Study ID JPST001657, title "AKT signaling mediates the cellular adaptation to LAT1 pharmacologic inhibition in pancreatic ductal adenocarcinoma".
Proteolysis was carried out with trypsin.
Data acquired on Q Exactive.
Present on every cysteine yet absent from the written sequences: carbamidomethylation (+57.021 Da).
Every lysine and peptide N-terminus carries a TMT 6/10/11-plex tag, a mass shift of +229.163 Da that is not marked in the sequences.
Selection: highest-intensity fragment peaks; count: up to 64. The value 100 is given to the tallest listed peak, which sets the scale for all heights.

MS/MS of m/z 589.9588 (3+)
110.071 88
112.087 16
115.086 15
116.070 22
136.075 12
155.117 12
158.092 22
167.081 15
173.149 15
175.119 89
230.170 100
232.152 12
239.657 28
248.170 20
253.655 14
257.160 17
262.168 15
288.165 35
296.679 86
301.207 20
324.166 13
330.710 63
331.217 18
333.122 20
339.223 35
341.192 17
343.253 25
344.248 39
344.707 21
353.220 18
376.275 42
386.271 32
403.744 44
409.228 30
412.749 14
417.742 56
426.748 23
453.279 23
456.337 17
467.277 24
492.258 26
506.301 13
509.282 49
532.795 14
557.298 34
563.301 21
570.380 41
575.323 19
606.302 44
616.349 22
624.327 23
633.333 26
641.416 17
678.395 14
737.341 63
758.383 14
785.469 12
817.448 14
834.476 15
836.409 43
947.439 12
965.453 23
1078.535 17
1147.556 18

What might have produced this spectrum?
RHS[+79.9663]LEVMNSMVR
Chance of being right: 0.99

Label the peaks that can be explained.
  110.071 imm. H
  112.087 imm. R-NH3
  158.092 y1-NH3
  175.119 y1
  230.170 intact tag
  253.655 b2-NH3++
  257.160 y2-NH3
  262.168 b2++
  296.679 b3-H3PO4++
  333.122 int(MNS)
  353.220 b4-H3PO4++
  386.271 b1
  417.742 b5-H3PO4++
  467.277 b6-H3PO4++
  492.258 y4
  506.301 b2-NH3
  532.795 b7-H3PO4++
  557.298 precursor-H3PO4+++
  606.302 y5
  633.333 b9-H3PO4++
  737.341 y6
  834.476 b5-H3PO4
  836.409 y7
  947.439 y8-H2O
  965.453 y8
  1078.535 y9
  1147.556 y10-H3PO4